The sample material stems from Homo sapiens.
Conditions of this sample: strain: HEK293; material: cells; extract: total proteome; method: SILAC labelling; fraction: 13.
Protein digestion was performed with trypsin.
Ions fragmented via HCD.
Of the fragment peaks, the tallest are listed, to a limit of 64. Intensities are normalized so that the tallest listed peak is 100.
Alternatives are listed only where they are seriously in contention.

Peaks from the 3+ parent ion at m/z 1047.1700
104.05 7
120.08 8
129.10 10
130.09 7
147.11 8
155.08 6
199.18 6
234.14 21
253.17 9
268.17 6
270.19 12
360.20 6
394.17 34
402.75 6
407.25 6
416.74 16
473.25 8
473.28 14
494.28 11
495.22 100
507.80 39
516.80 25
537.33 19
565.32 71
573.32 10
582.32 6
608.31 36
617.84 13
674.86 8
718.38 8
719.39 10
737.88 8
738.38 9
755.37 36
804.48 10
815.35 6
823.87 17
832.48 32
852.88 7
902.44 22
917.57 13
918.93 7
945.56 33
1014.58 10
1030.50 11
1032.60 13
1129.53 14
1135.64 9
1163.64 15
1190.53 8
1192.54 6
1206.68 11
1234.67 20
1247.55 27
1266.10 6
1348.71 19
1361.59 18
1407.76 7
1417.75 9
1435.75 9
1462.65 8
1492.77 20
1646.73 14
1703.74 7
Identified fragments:
y1	147.11
y2	234.14
y3	394.17
y4	495.22
y5	608.31
y6	755.37
y7	902.44
y8	1030.50
y9	1190.53
y10	1247.55
y11	1361.59
y12	1462.65
y14	1646.73
y14^2	823.87
y15	1703.74
b2	270.19
b3	407.25
b4	494.28
b5	565.32
b7	719.39
b7^2	360.20
b8	832.48
b8^2	416.74
b9	945.56
b9^2	473.28
b10	1032.60
b10^2	516.80
b11	1163.64
b11^2	582.32
b12	1234.67
b12^2	617.84
b13	1348.71
b13^2	674.86
b14	1435.75
b14^2	718.38
b15	1492.77
b24^2	1266.10
y1-18	129.10
y1-17	130.09
y14-17^2	815.35
b2-17	253.17
b10-18	1014.58
b10-18^2	507.80
b11-18^2	573.32
b14-18	1417.75
b15-18^2	737.88
b15-17^2	738.38
a5	537.33
a8	804.48
a9	917.57
a11	1135.64
a12	1206.68
a14	1407.76
internal PG	155.08
internal PGL	268.17
imm M	104.05
imm F	120.08
Interpretation: LRHSAPGLLSMANSGPSTNGC[+57.0215]QFFITC[+57.0215]SK at M+1
Est. probability: 90%
Molecular formula: C133H212N40O42S3; Calculated mass: 3137.4845 Da; Backbone bonds with an ion: 25 of 28; Protein's organism: Homo sapiens; Order taken from the database: L1-R2, P6-G7, P16-S17